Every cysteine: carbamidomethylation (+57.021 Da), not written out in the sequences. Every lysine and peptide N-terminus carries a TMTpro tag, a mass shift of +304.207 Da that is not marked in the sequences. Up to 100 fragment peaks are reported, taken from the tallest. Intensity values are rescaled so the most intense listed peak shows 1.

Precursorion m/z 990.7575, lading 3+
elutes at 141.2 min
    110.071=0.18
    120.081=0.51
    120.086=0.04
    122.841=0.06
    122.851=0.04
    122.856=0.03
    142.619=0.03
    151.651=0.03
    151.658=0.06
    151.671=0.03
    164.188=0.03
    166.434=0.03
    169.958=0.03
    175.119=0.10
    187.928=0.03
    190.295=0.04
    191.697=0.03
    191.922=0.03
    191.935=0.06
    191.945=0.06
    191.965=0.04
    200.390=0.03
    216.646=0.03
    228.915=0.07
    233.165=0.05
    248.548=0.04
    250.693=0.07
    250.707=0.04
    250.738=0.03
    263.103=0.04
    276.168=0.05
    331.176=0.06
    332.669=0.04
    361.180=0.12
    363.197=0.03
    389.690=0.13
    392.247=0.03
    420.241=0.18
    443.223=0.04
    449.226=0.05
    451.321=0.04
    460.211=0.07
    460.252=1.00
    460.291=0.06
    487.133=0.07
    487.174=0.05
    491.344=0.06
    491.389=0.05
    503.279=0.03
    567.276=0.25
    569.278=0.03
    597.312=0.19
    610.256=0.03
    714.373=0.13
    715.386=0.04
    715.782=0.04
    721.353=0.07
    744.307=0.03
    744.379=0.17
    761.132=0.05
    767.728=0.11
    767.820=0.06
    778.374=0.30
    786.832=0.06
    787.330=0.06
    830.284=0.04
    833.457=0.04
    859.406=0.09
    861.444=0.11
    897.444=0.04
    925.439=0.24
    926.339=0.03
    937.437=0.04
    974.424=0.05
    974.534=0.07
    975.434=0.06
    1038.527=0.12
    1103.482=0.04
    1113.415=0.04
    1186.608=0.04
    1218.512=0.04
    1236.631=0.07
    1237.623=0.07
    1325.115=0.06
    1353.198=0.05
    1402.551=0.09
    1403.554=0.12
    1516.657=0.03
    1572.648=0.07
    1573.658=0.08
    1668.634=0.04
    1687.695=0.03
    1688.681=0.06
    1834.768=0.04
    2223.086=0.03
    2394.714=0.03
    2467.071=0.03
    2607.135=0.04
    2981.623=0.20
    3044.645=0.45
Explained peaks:
m/z 175.12: y1
m/z 276.17: y2
m/z 363.20: y3
m/z 460.25: y4
m/z 597.31: y5
m/z 744.38: y6
m/z 859.41: y7
m/z 974.42: y8
m/z 1103.48: y9
m/z 1218.51: y10
m/z 420.24: b1
m/z 567.28: b2
m/z 721.35: b4
m/z 778.37: b5
m/z 925.44: b6
m/z 1038.53: b7
m/z 443.22: y4-NH3
m/z 1402.55: y12-H3PO4
m/z 1572.65: y14-H3PO4
m/z 786.83: y14-H3PO4(2+)
m/z 1687.70: y15-H3PO4
m/z 1834.77: y16-H3PO4
m/z 503.28: b2-CH4SO
m/z 714.37: b5-CH4SO
m/z 861.44: b6-CH4SO
m/z 974.53: b7-CH4SO
m/z 392.25: a1
m/z 897.44: a6
m/z 263.10: int FD
m/z 110.07: H immonium
m/z 120.08: F immonium
m/z 787.33: y14-H3PO4(2+) isotope
m/z 1403.55: y12-H3PO4 isotope
m/z 1573.66: y14-H3PO4 isotope
Possible identities: {"DM[Oxidation]PGGFLFDGLS[Phospho]DDEDDFHPSTR": "secure, 99%"}
Calculated mass: 2969.2387 Da; Explained intensity: 56%; Neutral mass: 2969.251 Da; Order not shown by the fragments: P3-G4, F8-D13

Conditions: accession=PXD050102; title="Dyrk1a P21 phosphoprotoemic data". Species of origin: Mus musculus. Experimental condition: material: whole brain; time: postnatal day 21; extract: phosphopeptide immunoaffinity enrichment. Proteolysis was carried out with trypsin. Measured on Orbitrap Fusion (HCD).